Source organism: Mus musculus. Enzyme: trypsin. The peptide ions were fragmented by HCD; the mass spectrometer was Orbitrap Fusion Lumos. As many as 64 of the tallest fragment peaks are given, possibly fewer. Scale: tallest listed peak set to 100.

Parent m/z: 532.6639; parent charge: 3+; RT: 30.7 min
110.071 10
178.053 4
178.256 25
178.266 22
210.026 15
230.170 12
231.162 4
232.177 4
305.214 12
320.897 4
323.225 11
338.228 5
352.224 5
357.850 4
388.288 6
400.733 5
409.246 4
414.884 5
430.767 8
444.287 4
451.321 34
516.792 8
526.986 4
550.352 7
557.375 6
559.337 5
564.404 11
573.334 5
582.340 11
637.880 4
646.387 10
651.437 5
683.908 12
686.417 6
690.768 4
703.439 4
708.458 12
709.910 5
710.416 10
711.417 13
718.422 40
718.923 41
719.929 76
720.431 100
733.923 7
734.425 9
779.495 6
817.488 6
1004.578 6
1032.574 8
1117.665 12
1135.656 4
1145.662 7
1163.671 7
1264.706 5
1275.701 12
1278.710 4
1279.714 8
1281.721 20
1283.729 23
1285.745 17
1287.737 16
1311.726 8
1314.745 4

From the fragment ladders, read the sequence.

The neutral mass is 1594.970 Da for the 3+ precursor at m/z 532.6639.

y series, reading in from the C-terminus, initial value water plus a proton (19.018):
y1 451.321: +432.303 = K(+304.21)
y2 564.404: +113.083 = L/I
y3 651.437: +87.033 = S
y4 708.458: +57.021 = G
y5 779.495: +71.037 = A
y? 1135.656: +356.161 = a gap that this step does not resolve
Spacing between the final y ion and MH+: 460.32 = R with the terminal +304.21

From a start of one proton (1.007), the b ions read from the N-terminal end:
b? 703.439: +702.432 = a gap that this step does not resolve
b? 817.488: +114.049 = N
b? 1032.574: +215.086 = a gap, perhaps N + T, or Q + S
b? 1145.662: +113.088 = L/I
Last b -> MH+ - H2O (whole peptide): 432.30 = K(+304.21)

Joining the ladders at b 703.439 and y 1135.656: 242.11 = a gap, perhaps E + L/I, or N + Q

That gives (tmtpro)-R(242.11 Da)NAGSLK(tmtpro); these steps do not settle the rest. Read L as L or I.

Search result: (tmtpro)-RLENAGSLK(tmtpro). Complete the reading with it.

242.11 Da is LE, whose residues add up to 242.127.
Peptide mass: 1594.965 Da (calculated).

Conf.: confident, 99%
Annotated peaks: 231.162 -> b1^2, 305.214 -> intact tag, 352.224 -> b3^2, 400.733 -> b4-NH3^2, 409.246 -> b4^2, 451.321 -> y1, 516.792 -> b7^2, 526.986 -> parent-NH3^3, 557.375 -> b2-NH3, 559.337 -> y8-H2O^2, 564.404 -> y2, 573.334 -> b8^2, 651.437 -> y3, 686.417 -> b3-NH3, 703.439 -> b3, 708.458 -> y4, 779.495 -> y5, 817.488 -> b4, 1004.578 -> y7-H2O, 1032.574 -> b7, 1117.665 -> a8, 1135.656 -> y8, 1145.662 -> b8